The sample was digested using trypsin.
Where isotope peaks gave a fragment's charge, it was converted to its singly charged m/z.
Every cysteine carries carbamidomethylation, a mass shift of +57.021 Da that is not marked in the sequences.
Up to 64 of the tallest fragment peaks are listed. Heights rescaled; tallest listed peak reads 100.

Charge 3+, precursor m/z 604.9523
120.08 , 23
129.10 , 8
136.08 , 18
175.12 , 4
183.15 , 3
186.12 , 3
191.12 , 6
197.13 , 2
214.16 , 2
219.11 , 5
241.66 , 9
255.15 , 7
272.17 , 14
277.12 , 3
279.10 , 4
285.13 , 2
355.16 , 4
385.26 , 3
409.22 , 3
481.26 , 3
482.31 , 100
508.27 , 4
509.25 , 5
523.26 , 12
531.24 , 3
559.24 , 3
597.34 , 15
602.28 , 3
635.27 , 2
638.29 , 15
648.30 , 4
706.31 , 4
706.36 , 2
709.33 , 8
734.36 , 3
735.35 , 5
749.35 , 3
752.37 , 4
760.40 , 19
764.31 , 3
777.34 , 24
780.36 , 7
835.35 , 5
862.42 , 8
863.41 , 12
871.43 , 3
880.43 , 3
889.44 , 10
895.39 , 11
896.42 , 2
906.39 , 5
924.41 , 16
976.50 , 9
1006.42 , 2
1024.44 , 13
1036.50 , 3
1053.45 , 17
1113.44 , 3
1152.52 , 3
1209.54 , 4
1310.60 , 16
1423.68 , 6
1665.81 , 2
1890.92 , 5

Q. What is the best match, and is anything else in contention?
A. FAAKDDEFEYDPIPR [99%]

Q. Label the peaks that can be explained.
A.
482.31 y4
777.34 b7
120.08 immonium F
760.40 y6
136.08 immonium Y
1053.45 b9
924.41 b8
597.34 y5
272.17 y2
889.44 y7
241.66 y4++
255.15 y2-NH3
191.12 a2
219.11 b2
279.10 YD internal
175.12 y1
648.30 b6
277.12 EF internal
871.43 y7-H2O
385.26 y3
749.35 a7
896.42 a8

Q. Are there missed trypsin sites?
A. Yes, 1: after K4.

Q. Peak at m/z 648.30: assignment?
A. At m/z 648.30: b6, corresponding to the first 6 residues (FAAKDD), charge 1+.

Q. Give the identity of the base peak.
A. You are looking at y4 at m/z 482.31, which corresponds to the last 4 residues (PIPR), charge 1+.